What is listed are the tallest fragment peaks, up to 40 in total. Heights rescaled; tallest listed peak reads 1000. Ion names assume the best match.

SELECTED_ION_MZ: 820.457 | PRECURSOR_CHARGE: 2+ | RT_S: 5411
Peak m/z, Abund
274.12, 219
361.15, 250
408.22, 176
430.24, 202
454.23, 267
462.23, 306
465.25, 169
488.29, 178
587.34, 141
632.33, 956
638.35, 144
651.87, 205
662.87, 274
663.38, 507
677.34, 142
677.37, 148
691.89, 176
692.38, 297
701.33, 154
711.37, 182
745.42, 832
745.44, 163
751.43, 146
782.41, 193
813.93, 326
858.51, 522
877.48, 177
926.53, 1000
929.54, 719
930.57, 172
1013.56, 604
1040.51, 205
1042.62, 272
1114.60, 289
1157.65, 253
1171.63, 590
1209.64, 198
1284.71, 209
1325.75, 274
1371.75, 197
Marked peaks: y(4) = 462.23; y(6) = 632.33; y(7) = 745.42; y(8) = 858.51; y(9) = 929.54; y(10) = 1042.62; y(11) = 1157.65; y(13) = 1325.75; y(13)^2 = 663.38; y(14)^2 = 691.89; b(8) = 711.37; b(9) = 782.41; b(6)-H2O = 465.25; b(10)-H2O = 877.48
Candidate: SGLGPADLALLGLSAER
Certainty: 99%
Modified residues: none
Monoisotopic mass: 1638.8941 Da
Backbone bonds with an ion: 9 of 16
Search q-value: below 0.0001
Taxon: Homo sapiens
Precursor neutral mass: 1638.899 Da
Residues the ladder does not order: S1-L3, P5-A6, G12-L13, S14-R17

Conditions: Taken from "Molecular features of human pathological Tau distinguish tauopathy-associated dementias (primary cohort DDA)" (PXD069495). Sampled organism(s): Homo sapiens. Sample conditions: material: cerebral cortex; clinical group: chronic traumatic encephalopathy; extract: sarkosyl-insoluble fraction. Protein digestion was performed with trypsin. The instrument in this experiment was timsTOF Pro.